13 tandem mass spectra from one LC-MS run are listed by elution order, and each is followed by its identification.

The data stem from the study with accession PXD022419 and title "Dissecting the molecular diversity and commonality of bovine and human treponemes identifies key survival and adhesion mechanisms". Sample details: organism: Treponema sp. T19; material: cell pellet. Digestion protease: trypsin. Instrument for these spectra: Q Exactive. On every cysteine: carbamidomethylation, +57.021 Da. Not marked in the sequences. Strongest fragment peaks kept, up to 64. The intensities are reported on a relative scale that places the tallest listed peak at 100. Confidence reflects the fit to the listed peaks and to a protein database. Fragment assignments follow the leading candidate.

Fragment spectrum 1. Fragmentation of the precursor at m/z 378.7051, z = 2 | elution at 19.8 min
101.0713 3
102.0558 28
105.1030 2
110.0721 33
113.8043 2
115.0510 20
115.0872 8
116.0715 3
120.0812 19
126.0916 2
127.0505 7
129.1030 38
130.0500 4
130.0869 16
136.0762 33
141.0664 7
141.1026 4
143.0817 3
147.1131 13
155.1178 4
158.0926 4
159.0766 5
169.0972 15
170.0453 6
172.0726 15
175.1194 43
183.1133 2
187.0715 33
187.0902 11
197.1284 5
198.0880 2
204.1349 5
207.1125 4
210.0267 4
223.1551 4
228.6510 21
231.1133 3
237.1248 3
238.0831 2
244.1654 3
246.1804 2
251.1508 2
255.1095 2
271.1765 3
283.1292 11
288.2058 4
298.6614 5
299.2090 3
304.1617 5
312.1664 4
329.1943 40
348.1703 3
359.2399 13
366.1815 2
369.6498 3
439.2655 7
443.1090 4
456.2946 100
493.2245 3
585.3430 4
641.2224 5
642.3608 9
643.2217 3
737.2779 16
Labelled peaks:
  175.12 y1 +R
  304.16 y2 +E
  585.34 y5 +LPA
  642.36 y6 +G
  172.07 b2 +NG
  158.09 y1-NH3
  102.06 Imm-E
Sequence: NGLPAER
Match confidence: fairly confident

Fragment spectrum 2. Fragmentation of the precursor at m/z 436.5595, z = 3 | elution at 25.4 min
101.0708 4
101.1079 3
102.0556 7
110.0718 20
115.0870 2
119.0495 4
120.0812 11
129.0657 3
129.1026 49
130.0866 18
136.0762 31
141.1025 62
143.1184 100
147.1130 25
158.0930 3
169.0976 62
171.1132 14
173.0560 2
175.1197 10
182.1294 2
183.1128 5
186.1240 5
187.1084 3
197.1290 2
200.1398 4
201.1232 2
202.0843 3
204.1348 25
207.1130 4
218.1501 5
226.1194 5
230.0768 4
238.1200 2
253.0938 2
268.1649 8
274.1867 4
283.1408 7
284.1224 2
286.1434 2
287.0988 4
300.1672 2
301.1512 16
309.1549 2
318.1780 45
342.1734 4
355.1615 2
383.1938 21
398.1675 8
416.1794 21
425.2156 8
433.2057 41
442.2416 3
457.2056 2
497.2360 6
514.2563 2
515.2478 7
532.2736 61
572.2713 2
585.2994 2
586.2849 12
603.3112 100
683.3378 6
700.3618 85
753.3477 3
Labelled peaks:
  147.11 y1 +K
  218.15 y2 +A
  183.11 y3^2 +F
  753.35 y7
  200.14 b2 +KA
  442.24 b4 +QN
  129.10 y1-H2O
  130.09 y1-NH3
  201.12 y2-NH3
  182.13 b2-H2O
  425.22 b4-NH3
  572.27 b11-H2O^2
  101.11 a1
  101.07 Imm-Q
  102.06 Imm-E
  120.08 Imm-F
Sequence: KAQNLGDESFAK
Match confidence: fairly confident
Apparently also in the isolation window: GIPAVDNGK, 2+, precursor 435.74. Ions: b2 171.11, y2 204.13, b3 268.16, y3 318.18, y4 433.21, y5 532.27, y6 603.31, y7 700.36

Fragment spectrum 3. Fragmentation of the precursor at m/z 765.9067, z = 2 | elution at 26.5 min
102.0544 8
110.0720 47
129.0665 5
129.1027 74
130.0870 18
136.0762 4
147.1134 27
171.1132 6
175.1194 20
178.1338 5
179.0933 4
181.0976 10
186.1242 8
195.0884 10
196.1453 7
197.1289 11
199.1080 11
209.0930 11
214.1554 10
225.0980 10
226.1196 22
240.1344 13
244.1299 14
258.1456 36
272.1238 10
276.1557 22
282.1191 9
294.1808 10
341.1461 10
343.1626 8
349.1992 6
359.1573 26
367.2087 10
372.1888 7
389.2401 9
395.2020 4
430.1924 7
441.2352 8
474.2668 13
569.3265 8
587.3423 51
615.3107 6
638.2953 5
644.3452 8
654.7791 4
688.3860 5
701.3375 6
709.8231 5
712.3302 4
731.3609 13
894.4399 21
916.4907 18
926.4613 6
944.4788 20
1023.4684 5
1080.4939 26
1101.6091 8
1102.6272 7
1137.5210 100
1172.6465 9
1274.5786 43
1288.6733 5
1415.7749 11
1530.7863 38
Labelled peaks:
  147.11 y1 +K
  276.16 y2 +E
  389.24 y3 +I
  587.34 y5 +PT
  688.39 y6 +T
  916.49 y8 +DL
  1101.61 y10 +GK
  1172.65 y11 +A
  644.35 y12^2 +D
  1415.77 y13 +K
  244.13 b2 +DK
  359.16 b3 +D
  430.19 b4 +A
  615.31 b6 +GK
  944.48 b9 +DLT
  129.10 y1-H2O
  130.09 y1-NH3
  258.15 y2-H2O
  569.33 y5-H2O
  226.12 b2-H2O
  341.15 b3-H2O
  712.33 b7-H2O
  926.46 b9-H2O
  372.19 int KDAG
  441.24 int PTIE
  102.05 Imm-E
Sequence: DKDAGKDLTPTIEK
Match confidence: confident

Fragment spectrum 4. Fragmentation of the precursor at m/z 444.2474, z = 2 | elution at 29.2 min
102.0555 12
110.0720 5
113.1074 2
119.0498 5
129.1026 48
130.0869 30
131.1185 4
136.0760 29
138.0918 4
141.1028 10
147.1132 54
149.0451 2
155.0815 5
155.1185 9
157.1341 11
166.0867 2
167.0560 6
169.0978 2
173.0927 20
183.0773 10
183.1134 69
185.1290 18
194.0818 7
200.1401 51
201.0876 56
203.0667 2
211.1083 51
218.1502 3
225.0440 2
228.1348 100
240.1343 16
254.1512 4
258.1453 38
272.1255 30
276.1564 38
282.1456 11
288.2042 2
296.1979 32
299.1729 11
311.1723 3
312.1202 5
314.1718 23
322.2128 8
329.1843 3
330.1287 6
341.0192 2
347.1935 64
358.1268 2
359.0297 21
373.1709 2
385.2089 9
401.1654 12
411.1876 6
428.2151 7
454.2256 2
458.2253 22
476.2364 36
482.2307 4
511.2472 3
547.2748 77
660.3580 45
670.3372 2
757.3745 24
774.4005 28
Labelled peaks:
  147.11 y1 +K
  276.16 y2 +E
  347.19 y3 +A
  476.24 y4 +E
  547.27 y5 +A
  660.36 y6 +I
  774.40 y7 +N
  228.13 b2 +LN
  129.10 y1-H2O
  130.09 y1-NH3
  258.15 y2-H2O
  329.18 y3-H2O
  458.23 y4-H2O
  757.37 y7-NH3
  211.11 b2-NH3
  200.14 a2
  157.13 int IA-CO
  173.09 int AE-CO
  183.08 int AE-H2O
  185.13 int IA
  201.09 int AE
  272.13 int AEA
  299.17 int NIA
  312.12 int EAE-H2O
  314.17 int IAE
  330.13 int EAE
  385.21 int IAEA
  401.17 int AEAE
  428.22 int NIAE
  102.06 Imm-E
Sequence: LNIAEAEK
Match confidence: confident

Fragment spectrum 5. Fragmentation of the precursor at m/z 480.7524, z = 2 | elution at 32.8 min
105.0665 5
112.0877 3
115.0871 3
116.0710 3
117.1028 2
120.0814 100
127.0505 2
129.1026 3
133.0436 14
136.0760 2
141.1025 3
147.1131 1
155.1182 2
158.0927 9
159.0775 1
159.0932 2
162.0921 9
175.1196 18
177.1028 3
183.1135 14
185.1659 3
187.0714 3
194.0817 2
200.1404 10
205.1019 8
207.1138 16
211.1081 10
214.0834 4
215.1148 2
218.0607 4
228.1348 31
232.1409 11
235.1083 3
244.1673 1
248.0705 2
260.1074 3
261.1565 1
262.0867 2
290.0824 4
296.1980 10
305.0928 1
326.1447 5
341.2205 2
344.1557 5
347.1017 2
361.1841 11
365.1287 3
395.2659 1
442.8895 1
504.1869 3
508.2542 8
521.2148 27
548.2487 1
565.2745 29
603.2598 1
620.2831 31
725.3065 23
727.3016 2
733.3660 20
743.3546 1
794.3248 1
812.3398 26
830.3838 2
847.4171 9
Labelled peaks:
  175.12 y1 +R
  232.14 y2 +G
  361.18 y3 +E
  521.21 y4 +C
  620.28 y5 +V
  733.37 y6 +I
  847.42 y7 +N
  228.13 b2 +LN
  341.22 b3 +I
  158.09 y1-NH3
  215.11 y2-NH3
  344.16 y3-NH3
  504.19 y4-NH3
  603.26 y5-NH3
  830.38 y7-NH3
  211.11 b2-NH3
  200.14 a2
  347.10 int CEG
  112.09 Imm-R-NH3
  133.04 Imm-C(cam)
Sequence: LNIVCEGR
Match confidence: confident

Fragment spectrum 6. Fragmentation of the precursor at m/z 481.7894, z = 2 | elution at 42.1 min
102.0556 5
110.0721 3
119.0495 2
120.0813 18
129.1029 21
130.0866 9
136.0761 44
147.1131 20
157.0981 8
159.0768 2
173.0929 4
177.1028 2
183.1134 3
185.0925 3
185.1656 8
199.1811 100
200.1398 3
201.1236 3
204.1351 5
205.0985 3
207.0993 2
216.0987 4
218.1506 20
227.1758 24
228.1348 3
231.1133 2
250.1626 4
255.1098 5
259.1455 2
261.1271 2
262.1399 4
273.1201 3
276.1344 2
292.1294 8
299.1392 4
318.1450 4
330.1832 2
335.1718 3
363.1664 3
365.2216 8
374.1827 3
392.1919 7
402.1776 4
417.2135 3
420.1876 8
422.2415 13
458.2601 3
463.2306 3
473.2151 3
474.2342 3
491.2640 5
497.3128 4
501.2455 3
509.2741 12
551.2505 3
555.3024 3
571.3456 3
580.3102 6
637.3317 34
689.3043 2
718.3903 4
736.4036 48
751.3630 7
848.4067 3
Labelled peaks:
  147.11 y1 +K
  218.15 y2 +A
  365.22 y3 +F
  422.24 y4 +G
  509.27 y5 +S
  580.31 y6 +A
  637.33 y7 +G
  736.40 y8 +V
  227.18 b2 +LI
  129.10 y1-H2O
  130.09 y1-NH3
  200.14 y2-H2O
  201.12 y2-NH3
  491.26 y5-H2O
  718.39 y8-H2O
  199.18 a2
  157.10 int VG
  159.08 int AS
  177.10 int GF-CO
  205.10 int GF
  216.10 int GAS
  228.13 int VGA
  273.12 int GASG
  276.13 int GFA
  292.13 int SGF
  363.17 int ASGF
  120.08 Imm-F
Sequence: LIVGASGFAK
Match confidence: confident

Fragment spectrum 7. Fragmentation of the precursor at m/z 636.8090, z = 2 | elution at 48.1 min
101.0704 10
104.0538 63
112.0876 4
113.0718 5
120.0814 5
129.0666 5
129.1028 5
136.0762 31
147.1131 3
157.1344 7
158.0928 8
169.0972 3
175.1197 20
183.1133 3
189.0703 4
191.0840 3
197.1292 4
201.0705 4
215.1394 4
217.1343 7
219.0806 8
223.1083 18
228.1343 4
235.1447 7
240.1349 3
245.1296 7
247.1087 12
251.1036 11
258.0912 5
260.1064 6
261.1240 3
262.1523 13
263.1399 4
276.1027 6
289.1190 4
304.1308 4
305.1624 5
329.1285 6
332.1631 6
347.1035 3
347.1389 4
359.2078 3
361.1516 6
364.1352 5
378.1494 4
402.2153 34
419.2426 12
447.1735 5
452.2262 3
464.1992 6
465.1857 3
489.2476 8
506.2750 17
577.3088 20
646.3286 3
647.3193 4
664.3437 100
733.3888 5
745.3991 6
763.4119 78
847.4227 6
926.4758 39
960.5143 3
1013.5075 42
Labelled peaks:
  175.12 y1 +R
  419.24 y3 +PF
  506.28 y4 +S
  577.31 y5 +A
  664.34 y6 +S
  763.41 y7 +V
  926.48 y8 +Y
  1013.51 y9 +S
  129.07 b2 +AG
  260.11 b3 +M
  347.14 b4 +S
  158.09 y1-NH3
  305.16 y2-NH3
  402.22 y3-NH3
  489.25 y4-NH3
  646.33 y6-H2O
  647.32 y6-NH3
  745.40 y7-H2O
  329.13 b4-H2O
  101.07 a2
  189.07 int GM
  191.08 int MS-CO
  201.07 int MS-H2O
  217.13 int PF-CO
  219.08 int MS
  223.11 int SY-CO
  235.14 int YV-CO
  245.13 int PF
  251.10 int SY
  258.09 int GMS-H2O
  263.14 int YV
  276.10 int GMS
  332.16 int SPF
  104.05 Imm-M
  112.09 Imm-R-NH3
  120.08 Imm-F
  136.08 Imm-Y
Sequence: AGMSYVSASPFR
Match confidence: confident

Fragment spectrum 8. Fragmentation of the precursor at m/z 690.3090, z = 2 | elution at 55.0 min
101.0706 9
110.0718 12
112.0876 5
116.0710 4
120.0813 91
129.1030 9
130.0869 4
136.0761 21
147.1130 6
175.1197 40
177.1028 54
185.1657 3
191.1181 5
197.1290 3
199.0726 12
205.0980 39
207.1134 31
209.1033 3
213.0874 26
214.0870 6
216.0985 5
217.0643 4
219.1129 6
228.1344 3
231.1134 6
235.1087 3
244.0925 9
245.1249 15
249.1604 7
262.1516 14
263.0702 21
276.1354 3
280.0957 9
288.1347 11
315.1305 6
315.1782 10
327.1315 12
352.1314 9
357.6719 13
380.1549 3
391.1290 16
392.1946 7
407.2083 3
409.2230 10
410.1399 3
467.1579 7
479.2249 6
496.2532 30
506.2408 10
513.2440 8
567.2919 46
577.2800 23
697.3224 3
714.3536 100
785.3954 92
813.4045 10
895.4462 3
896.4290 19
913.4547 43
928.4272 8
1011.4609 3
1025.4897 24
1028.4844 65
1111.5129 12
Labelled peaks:
  175.12 y1 +R
  262.15 y2 +S
  409.22 y3 +F
  496.25 y4 +S
  567.29 y5 +A
  714.35 y6 +F
  785.40 y7 +A
  913.45 y8 +Q
  1028.48 y9 +D
  205.10 b2 +GF
  352.13 b3 +M[+15.9949]
  467.16 b4 +D
  245.12 y2-NH3
  392.19 y3-NH3
  479.22 y4-NH3
  895.45 y8-H2O
  896.43 y8-NH3
  1011.46 y9-NH3
  1111.51 y10-CH4SO
  288.13 b3-CH4SO
  177.10 a2
  191.12 int AF-CO
  207.11 int SF-CO
  216.10 int DQ-CO
  219.11 int AF
  235.11 int SF
  244.09 int DQ
  263.07 int M[+15.9949]D
  315.13 int DQA
  391.13 int M[+15.9949]DQ
  410.14 int FM[+15.9949]D
  101.07 Imm-Q
  112.09 Imm-R-NH3
  120.08 Imm-F
Sequence: GFM[+15.9949]DQAFASFSR
Match confidence: confident

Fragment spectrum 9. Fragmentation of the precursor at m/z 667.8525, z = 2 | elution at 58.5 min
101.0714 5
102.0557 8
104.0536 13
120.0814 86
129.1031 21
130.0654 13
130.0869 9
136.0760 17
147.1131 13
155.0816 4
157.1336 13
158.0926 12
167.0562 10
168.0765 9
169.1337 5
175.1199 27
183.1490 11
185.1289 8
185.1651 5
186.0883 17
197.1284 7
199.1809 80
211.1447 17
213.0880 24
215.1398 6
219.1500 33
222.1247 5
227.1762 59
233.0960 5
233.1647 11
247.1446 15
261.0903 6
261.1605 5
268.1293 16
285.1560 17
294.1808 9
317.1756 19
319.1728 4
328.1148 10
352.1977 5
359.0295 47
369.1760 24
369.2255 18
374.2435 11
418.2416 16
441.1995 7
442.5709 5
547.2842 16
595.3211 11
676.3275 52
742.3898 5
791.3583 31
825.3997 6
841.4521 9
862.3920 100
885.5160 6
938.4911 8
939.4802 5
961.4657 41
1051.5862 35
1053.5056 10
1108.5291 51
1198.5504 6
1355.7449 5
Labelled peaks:
  175.12 y1 +R
  319.17 y3 +GS
  418.24 y4 +V
  547.28 y5 +E
  676.33 y6 +E
  791.36 y7 +D
  862.39 y8 +A
  961.47 y9 +V
  1108.53 y10 +F
  227.18 b2 +LL
  374.24 b3 +F
  158.09 y1-NH3
  199.18 a2
  219.15 int FV-CO
  233.16 int LF-CO
  247.14 int FV
  261.16 int LF
  102.06 Imm-E
  120.08 Imm-F
Sequence: LLFVADEEVGSR
Match confidence: confident

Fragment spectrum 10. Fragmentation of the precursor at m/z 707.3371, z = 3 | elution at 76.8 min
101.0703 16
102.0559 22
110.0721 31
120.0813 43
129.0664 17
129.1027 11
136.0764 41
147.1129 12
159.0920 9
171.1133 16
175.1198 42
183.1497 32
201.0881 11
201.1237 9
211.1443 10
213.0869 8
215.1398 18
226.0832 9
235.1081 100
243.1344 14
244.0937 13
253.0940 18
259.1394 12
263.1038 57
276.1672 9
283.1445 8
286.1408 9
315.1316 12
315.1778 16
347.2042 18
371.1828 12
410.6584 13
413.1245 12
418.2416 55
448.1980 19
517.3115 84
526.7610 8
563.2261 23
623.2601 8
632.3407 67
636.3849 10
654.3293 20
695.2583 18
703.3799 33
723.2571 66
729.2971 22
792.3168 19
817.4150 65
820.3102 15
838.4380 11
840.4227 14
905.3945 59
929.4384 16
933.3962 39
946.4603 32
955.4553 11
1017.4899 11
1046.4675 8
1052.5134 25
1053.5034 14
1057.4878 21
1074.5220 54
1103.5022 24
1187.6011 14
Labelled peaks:
  175.12 y1 +R
  276.17 y2 +T
  347.20 y3 +A
  418.24 y4 +A
  517.31 y5 +V
  632.34 y6 +D
  703.38 y7 +A
  817.42 y8 +N
  946.46 y9 +E
  1017.49 y10 +A
  1074.52 y11 +G
  1187.60 y12 +L
  448.20 b3 +FYH
  563.23 b4 +D
  723.26 b5 +C
  820.31 b6 +P
  410.66 b6^2
  933.40 b7 +I
  1046.47 b8 +L
  1103.50 b9 +G
  259.14 y2-NH3
  929.44 y9-NH3
  1057.49 y11-NH3
  283.14 a2
  695.26 a5
  792.32 a6
  905.39 a7
  101.07 int GA-CO
  129.07 int GA
  171.11 int LG
  183.15 int PI-CO
  201.09 int AE
  211.14 int PI
  226.08 int EN-H2O
  244.09 int EN
  253.09 int HD
  286.14 int ADV
  315.13 int AEN
  413.12 int HDC
  102.06 Imm-E
  110.07 Imm-H
  120.08 Imm-F
  136.08 Imm-Y
Sequence: FYHDCPILGAENADVAATR
Match confidence: confident

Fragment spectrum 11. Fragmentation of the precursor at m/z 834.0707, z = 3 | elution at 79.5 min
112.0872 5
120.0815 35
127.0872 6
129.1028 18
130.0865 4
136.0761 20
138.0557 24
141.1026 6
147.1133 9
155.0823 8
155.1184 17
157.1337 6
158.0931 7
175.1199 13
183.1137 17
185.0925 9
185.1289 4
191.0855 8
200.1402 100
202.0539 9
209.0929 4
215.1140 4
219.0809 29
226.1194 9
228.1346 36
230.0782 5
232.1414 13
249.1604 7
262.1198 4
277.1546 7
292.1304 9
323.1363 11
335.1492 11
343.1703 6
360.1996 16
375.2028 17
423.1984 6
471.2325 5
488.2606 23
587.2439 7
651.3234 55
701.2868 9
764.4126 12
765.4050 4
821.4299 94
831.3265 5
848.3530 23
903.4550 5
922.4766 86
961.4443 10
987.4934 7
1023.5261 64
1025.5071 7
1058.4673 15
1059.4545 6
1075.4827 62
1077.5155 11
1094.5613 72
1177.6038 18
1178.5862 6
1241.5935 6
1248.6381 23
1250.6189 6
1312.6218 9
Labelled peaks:
  175.12 y1 +R
  232.14 y2 +G
  360.20 y3 +Q
  488.26 y4 +Q
  651.32 y5 +Y
  764.41 y6 +L
  821.43 y7 +G
  922.48 y8 +T
  1023.53 y9 +T
  1094.56 y10 +A
  1241.59 y11 +M[+15.9949]
  1312.62 y12 +A
  228.13 b2 +NL
  375.20 b3 +F
  1075.48 b9
  158.09 y1-NH3
  215.11 y2-NH3
  343.17 y3-NH3
  1177.60 y11-CH4SO
  1248.64 y12-CH4SO
  471.23 b4-H2O
  1058.47 b9-NH3
  200.14 a2
  157.13 int IA-CO
  185.13 int IA
  191.09 int AM[+15.9949]-CO
  219.08 int AM[+15.9949]
  230.08 int DN
  249.16 int LY-CO
  262.12 int FN
  277.15 int LY
  292.13 int YQ
  112.09 Imm-R-NH3
  120.08 Imm-F
  136.08 Imm-Y
Sequence: NLFNKDNNDIAM[+15.9949]ATTGLYQQGR
Match confidence: confident

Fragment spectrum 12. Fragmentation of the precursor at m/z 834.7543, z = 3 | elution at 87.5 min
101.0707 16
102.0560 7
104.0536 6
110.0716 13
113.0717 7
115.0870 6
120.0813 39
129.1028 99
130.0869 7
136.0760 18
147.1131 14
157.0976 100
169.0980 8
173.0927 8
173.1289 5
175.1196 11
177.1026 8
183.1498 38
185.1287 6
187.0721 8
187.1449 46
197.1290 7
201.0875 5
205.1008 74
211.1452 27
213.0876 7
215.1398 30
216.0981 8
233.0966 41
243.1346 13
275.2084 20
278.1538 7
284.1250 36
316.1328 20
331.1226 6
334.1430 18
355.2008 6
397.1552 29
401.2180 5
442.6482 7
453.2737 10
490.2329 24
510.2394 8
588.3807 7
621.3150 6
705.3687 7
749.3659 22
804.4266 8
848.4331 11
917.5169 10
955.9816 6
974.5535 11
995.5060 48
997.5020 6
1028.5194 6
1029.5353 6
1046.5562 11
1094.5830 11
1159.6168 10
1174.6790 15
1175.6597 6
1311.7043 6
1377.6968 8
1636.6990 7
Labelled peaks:
  147.11 y1 +K
  275.21 y2 +K
  588.38 y5 +EAL
  917.52 y8 +TID
  974.55 y9 +G
  1174.68 y11 +SI
  1311.70 y12 +H
  1028.52 y19^2
  233.10 b2 +TM
  334.14 b3 +T
  129.10 y1-H2O
  130.09 y1-NH3
  804.43 y15-H2O^2
  316.13 b3-H2O
  205.10 a2
  102.06 Imm-E
  104.05 Imm-M
  110.07 Imm-H
Sequence: TMTIETAEEANHSIGTIDEALKK
Match confidence: fairly confident

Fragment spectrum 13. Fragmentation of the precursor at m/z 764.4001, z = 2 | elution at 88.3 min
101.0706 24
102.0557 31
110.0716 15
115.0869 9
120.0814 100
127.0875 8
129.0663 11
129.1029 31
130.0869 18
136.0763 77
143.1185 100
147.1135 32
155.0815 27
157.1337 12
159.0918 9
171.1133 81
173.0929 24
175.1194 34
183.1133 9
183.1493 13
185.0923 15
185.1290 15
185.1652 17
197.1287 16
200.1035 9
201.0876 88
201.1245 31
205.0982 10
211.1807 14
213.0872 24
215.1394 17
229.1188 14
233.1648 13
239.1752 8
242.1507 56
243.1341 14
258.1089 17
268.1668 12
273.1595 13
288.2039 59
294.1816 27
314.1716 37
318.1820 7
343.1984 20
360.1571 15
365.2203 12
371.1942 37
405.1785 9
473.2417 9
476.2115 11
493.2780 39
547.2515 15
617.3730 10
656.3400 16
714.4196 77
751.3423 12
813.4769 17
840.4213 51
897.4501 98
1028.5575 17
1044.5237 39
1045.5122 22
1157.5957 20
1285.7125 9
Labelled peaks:
  147.11 y1 +K
  294.18 y2 +F
  365.22 y3 +A
  493.28 y5 +GA
  656.34 y6 +Y
  840.42 y8 +PS
  897.45 y9 +G
  1044.52 y10 +F
  1157.60 y11 +L
  171.11 b2 +GI
  242.15 b3 +A
  371.19 b4 +E
  129.10 y1-H2O
  130.09 y1-NH3
  143.12 a2
  343.20 a4
  101.07 int GA-CO
  127.09 int GP-CO
  129.07 int GA
  155.08 int GP
  157.13 int IA-CO
  173.09 int AE-CO
  185.09 int PS
  185.13 int IA
  200.10 int GAA
  201.09 int AE
  205.10 int FG
  215.14 int EL-CO
  243.13 int EL
  314.17 int IAE
  318.18 int LFG
  405.18 int GPSY
  547.25 int PSYGAA
  102.06 Imm-E
  120.08 Imm-F
  136.08 Imm-Y
Sequence: GIAELFGPSYGAAFK
Match confidence: confident